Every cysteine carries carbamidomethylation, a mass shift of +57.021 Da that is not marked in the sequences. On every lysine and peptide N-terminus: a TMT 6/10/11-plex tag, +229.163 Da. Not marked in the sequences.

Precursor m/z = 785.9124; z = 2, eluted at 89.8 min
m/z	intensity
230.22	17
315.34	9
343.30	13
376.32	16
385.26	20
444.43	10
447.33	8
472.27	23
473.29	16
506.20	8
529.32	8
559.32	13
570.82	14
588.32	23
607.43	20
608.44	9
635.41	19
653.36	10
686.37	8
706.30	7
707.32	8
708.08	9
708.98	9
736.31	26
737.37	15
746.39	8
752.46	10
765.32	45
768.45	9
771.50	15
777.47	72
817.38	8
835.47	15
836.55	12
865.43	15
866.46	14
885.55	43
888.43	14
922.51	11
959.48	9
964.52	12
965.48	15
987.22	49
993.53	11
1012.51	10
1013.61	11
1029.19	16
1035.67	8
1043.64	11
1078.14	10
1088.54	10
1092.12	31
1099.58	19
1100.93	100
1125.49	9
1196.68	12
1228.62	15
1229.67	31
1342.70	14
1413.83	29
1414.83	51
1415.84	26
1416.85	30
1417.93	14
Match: IESFEECAK
Estimated confidence: 99%
PTMs: only the fixed ones
Precursor error: -0.8 ppm
Intensity explained: 22%
Backbone bonds with an ion: 8 of 8
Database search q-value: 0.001
Measured neutral mass: 1569.810 Da
Order not shown by the fragments: none
Peak assignments:
376.32  y1
447.33  y2
607.43  y3
736.31  y4
865.43  y5
1012.51  y6
1099.58  y7
1228.62  y8
343.30  b1
472.27  b2
559.32  b3
706.30  b4
835.47  b5
964.52  b6
817.38  b5-H2O
315.34  a1
444.43  a2
608.44  y3 isotope
737.37  y4 isotope

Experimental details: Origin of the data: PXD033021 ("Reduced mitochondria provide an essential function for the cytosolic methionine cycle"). Sample origin: Paratrimastix pyriformis. The sample: material: cells; tmt channels: differential centrifugation subcellular fractions (LOPIT). The peptides result from digestion with trypsin. The instrument was Orbitrap Fusion, and the fragmentation method was CID. Fragment masses are of low resolution, good to about 0.5 m/z.